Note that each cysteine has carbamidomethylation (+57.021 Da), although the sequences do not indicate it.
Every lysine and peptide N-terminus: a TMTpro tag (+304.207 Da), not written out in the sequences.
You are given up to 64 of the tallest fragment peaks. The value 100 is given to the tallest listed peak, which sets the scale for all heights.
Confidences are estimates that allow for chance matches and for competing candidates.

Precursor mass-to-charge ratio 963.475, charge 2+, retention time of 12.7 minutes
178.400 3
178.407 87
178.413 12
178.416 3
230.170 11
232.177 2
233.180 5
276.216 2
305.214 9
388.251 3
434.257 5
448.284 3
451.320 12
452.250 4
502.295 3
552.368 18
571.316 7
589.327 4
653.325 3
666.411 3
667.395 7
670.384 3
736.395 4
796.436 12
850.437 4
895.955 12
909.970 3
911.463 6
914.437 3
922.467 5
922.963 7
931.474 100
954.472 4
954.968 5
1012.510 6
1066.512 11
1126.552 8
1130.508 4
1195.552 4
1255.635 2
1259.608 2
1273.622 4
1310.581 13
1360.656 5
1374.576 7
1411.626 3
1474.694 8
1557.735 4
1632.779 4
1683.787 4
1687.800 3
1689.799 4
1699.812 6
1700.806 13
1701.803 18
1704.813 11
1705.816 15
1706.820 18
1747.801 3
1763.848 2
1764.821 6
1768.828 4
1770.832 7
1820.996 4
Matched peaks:
y1 +K	451.320
y2 +T	552.368
y3 +D	667.395
y4 +E	796.436
y5 +D	911.463
y6 +T	1012.510
y7 +N	1126.552
y8 +F	1273.622
y9 +S	1360.656
y10 +N	1474.694
b1 +M[+15.9949]	452.250
b3 +NS	653.325
b5 +FN	914.437
b7 +TD	1130.508
b9 +ED	1374.576
b2-CH4SO	502.295
b3-CH4SO	589.327
b4-CH4SO	736.395
b5-CH4SO	850.437
b7-CH4SO	1066.512
b8-CH4SO	1195.552
b9-CH4SO	1310.581
b10-CH4SO	1411.626
prec-CH4SO^2+	931.474
prec-H2O^2+	954.472
prec-NH3^2+	954.968
cleaved tag	305.214
Sequences that fit:
- M[+15.9949]NSFNTDEDTK: 0.99
Molecular formula: C68[13C]14H130N16[15N]4O30S
Calculated monoisotopic mass: 1924.9334 Da
Bond coverage: 10 of 10
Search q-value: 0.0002
Protein: UTP--glucose-1-phosphate uridylyltransferase (UGP2, Q16851)
Organism: Homo sapiens
Specificity: one end was not made by the enzyme
Residues the ladder does not order: none

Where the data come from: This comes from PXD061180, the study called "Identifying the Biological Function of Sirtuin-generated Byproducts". Taxonomy: Homo sapiens. Conditions of this sample: strain: HCT116; material: cell lysate; extract: soluble fraction after 48-58 °C heat gradient; multiplexed treatments: water control, O-acetyl-ADP-ribose, ADP-ribose, nicotinamide, NAD, AMP (1 mM each). Proteolysis was carried out with trypsin. Tandem mass spectra were obtained on Orbitrap Fusion Lumos by means of HCD fragmentation.